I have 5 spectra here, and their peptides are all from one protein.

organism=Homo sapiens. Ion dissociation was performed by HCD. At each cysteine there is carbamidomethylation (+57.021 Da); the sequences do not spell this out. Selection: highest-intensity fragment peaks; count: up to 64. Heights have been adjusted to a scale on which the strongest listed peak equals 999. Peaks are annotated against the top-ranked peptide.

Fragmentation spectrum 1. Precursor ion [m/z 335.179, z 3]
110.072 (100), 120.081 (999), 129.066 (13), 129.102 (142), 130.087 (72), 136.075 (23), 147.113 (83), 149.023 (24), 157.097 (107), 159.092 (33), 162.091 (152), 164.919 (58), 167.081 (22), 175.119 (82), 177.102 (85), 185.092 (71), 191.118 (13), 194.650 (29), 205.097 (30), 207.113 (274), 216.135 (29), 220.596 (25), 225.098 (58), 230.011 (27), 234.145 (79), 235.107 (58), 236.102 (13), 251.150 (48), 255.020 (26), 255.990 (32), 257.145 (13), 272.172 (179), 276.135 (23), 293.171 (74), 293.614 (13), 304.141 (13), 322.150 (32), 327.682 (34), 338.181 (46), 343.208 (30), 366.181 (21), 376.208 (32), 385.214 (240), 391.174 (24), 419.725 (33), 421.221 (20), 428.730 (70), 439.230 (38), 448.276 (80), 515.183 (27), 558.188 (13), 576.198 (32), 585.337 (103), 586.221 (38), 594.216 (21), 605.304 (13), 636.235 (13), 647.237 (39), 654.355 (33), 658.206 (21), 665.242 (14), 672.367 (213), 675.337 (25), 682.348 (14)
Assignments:
147.113  y1 +K
234.145  y2 +S
448.276  y4 +LT
585.337  y5 +H
293.171  y5^2
672.367  y6 +S
385.214  y7^2 +P
257.145  y7^3
428.730  y8^2 +S
235.107  b2 +FS
129.102  y1-H2O
130.087  y1-NH3
216.135  y2-H2O
654.355  y6-H2O
327.682  y6-H2O^2
376.208  y7-H2O^2
419.725  y8-H2O^2
207.113  a2
157.097  SP-CO internal
167.081  SP-H2O internal
185.092  SP internal
225.098  SH internal
251.150  HL internal
304.141  PSH-H2O internal
322.150  PSH internal
338.181  SHL internal
439.230  SHLT internal
110.072  immonium H
120.081  immonium F
First choice: FSPSHLTSK (99%)

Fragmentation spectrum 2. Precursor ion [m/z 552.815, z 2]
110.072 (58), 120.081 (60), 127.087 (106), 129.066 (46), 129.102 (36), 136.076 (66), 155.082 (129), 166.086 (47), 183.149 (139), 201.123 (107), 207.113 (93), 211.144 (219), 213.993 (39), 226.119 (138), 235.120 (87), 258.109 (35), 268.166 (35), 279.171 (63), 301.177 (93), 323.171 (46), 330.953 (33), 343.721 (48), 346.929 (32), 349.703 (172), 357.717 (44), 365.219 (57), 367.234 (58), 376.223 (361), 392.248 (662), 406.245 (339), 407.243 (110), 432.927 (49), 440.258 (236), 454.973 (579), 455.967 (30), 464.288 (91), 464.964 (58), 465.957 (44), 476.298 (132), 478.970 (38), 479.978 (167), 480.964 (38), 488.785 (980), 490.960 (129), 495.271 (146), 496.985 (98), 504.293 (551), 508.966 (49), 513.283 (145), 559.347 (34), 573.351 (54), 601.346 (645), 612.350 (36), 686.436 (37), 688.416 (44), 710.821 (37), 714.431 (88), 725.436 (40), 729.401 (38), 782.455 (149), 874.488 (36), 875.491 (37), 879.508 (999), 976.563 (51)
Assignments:
166.086  y1 +F
279.171  y2 +L
376.223  y3 +P
513.283  y4 +H
612.350  y5 +V
725.436  y6 +L
782.455  y7 +G
879.508  y8 +P
440.258  y8^2
976.563  y9 +P
488.785  y9^2
129.066  b2 +AG
226.119  b3 +P
323.171  b4 +P
729.401  b8
495.271  y4-H2O
268.166  PGL internal
365.219  PPGL internal
367.234  PGLV internal
407.243  GLVH internal
464.288  PPGLV internal
504.293  PGLVH internal
601.346  PPGLVH internal
110.072  immonium H
120.081  immonium F
First choice: AGPPGLVHPLF (99%)

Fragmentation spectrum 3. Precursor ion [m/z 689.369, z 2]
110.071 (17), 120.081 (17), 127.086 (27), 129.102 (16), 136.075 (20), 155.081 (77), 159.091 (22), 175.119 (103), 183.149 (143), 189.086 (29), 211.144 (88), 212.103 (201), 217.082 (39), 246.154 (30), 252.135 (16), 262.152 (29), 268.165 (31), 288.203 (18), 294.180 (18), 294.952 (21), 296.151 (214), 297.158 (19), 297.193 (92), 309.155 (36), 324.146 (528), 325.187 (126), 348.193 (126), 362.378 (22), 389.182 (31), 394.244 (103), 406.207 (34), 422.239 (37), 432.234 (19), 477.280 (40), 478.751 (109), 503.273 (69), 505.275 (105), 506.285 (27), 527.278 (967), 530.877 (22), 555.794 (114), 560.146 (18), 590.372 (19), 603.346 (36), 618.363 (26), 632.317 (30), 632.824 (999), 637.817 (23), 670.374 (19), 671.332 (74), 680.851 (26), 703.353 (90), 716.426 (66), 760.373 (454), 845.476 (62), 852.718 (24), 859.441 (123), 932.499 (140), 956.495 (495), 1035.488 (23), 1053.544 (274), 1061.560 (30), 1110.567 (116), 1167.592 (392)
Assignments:
175.119  y1 +R
246.154  y2 +A
432.234  y3 +W
503.273  y4 +A
632.317  y5 +E
703.353  y6 +A
760.373  y7 +G
859.441  y8 +V
956.495  y9 +P
478.751  y9^2
1053.544  y10 +P
527.278  y10^2
1110.567  y11 +G
555.794  y11^2
1167.592  y12 +G
632.824  y13^2 +P
211.144  b2 +LP
268.165  b3 +G
325.187  b4 +G
422.239  b5 +P
618.363  b7 +PV
183.149  a2
297.193  a4
394.244  a5
680.851  precursor-NH3^2
127.086  PG-CO internal
155.081  PG internal
212.103  PGG internal
252.135  GPP internal
294.180  PPV internal
309.155  PGGP internal
406.207  PGGPP internal
505.275  PGGPPV internal
159.091  immonium W
First choice: LPGGPPVGAEAWAR (99%)

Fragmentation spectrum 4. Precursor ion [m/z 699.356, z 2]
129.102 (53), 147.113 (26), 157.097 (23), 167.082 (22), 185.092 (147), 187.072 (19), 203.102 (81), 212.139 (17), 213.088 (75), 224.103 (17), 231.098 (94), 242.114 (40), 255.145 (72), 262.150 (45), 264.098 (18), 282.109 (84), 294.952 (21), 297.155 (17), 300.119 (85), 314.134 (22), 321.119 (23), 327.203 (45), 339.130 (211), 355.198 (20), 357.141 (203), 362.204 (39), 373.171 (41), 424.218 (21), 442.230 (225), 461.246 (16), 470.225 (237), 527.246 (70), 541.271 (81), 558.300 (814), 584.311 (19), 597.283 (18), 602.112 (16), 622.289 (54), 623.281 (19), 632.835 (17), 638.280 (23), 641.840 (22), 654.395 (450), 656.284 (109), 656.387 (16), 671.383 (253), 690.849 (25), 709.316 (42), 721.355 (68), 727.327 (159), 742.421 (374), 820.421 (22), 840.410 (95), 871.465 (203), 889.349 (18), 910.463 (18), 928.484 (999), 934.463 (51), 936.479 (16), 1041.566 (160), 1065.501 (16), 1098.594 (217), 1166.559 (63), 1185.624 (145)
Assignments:
262.150  y2 +SR
461.246  y4 +AQ
558.300  y5 +P
671.383  y6 +L
742.421  y7 +A
871.465  y8 +E
928.484  y9 +G
1041.566  y10 +L
1098.594  y11 +G
1185.624  y12 +S
641.840  y13^2 +P
213.088  b2 +DP
300.119  b3 +S
357.141  b4 +G
470.225  b5 +L
527.246  b6 +G
656.284  b7 +E
727.327  b8 +A
840.410  b9 +L
541.271  y5-NH3
584.311  y12-H2O^2
632.835  y13-H2O^2
282.109  b3-H2O
339.130  b4-H2O
638.280  b7-H2O
709.316  b8-H2O
185.092  a2
442.230  a5
690.849  precursor-NH3^2
187.072  GE internal
224.103  PSG-H2O internal
242.114  PSG internal
297.155  PAQ internal
355.198  PSGL internal
First choice: DPSGLGEALPAQSR (99%)

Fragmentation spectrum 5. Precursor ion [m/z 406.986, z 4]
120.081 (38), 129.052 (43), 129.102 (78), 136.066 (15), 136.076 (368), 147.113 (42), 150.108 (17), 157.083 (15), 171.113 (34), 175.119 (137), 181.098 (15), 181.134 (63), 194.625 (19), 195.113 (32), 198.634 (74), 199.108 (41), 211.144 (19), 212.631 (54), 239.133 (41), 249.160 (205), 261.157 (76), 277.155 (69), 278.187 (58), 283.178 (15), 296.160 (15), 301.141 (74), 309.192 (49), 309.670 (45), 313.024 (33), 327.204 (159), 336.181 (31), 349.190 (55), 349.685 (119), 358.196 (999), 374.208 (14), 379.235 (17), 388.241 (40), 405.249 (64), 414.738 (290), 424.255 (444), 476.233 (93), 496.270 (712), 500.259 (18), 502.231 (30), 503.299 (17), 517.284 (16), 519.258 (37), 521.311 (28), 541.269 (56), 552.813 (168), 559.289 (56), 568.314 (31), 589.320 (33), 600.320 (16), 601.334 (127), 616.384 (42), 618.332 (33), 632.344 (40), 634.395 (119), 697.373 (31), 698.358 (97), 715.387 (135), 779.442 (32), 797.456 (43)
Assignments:
175.119  y1 +R
388.241  y3 +GR
194.625  y3^2
517.284  y4 +E
618.332  y5 +T
309.670  y5^2
715.387  y6 +P
358.196  y6^2
239.133  y6^3
414.738  y7^2 +L
496.270  y8^2 +Y
552.813  y9^2 +L
601.334  y10^2 +P
327.204  b3 +KTP
424.255  b4 +P
212.631  b4^2
521.311  b5 +P
261.157  b5^2
634.395  b6 +L
797.456  b7 +Y
500.259  y4-NH3
600.320  y5-H2O
697.373  y6-H2O
698.358  y6-NH3
349.190  y6-H2O^2
349.685  y6-NH3^2
309.192  b3-H2O
503.299  b5-H2O
616.384  b6-H2O
779.442  b7-H2O
171.113  TP-CO internal
181.098  TP-H2O internal
195.113  PP internal
199.108  TP internal
211.144  PL internal
249.160  LY-CO internal
277.155  LY internal
296.160  TPP internal
374.208  PLY internal
405.249  PPPL internal
568.314  PPPLY internal
136.076  immonium Y
First choice: KTPPPLYLPTEGRR (99%)

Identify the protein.
Myocyte-specific enhancer factor 2B (MEF2B, Q02080).

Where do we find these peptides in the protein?
DPSGLGEALPAQSR (153-166), AGPPGLVHPLF (177-187), FSPSHLTSK (187-195), KTPPPLYLPTEGRR (195-208), LPGGPPVGAEAWAR (251-264).

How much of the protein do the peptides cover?
The protein has 365 residues and they cover 60 of them (16%).